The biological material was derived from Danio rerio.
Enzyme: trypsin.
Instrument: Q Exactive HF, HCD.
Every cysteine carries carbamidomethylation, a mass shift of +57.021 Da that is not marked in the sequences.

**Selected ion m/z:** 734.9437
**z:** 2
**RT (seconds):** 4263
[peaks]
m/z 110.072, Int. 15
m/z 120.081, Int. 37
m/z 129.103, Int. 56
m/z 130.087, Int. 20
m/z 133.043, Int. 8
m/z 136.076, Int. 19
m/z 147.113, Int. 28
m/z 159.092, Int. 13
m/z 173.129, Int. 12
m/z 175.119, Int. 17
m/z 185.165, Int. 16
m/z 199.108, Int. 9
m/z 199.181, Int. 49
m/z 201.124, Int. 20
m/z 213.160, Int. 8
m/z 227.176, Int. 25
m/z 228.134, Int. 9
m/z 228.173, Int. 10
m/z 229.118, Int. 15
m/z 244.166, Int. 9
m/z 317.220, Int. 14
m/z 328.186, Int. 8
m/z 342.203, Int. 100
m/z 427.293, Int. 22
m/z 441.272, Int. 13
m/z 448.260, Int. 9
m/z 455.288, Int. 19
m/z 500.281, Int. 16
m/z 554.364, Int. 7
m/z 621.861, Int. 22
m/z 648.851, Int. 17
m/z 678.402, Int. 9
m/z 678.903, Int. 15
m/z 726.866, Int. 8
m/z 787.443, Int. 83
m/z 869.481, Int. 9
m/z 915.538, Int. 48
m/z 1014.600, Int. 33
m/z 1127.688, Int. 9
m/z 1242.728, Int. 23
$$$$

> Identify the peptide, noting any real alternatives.
LLDIVKPEIMGLK (confidence 99%)

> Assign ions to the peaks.
y1-H2O 129.103; y1-NH3 130.087; y1 147.113; int(IV-CO) 185.165; a2 199.181; int(LD-CO) 201.124; int(IV) 213.160; b2 227.176; int(VK) 228.173; int(LD) 229.118; y3 317.220; int(DIV) 328.186; b3 342.203; a4 427.293; int(LDIV) 441.272; y4 448.260; b4 455.288; b5 554.364; y11++ 621.861; y12++ 678.402; y7 787.443; y8 915.538; y9 1014.600; y10 1127.688; y11 1242.728

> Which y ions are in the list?
y1, y3, y4, y7, y8, y9, y10, y11 and y12.

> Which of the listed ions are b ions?
b2, b3, b4 and b5.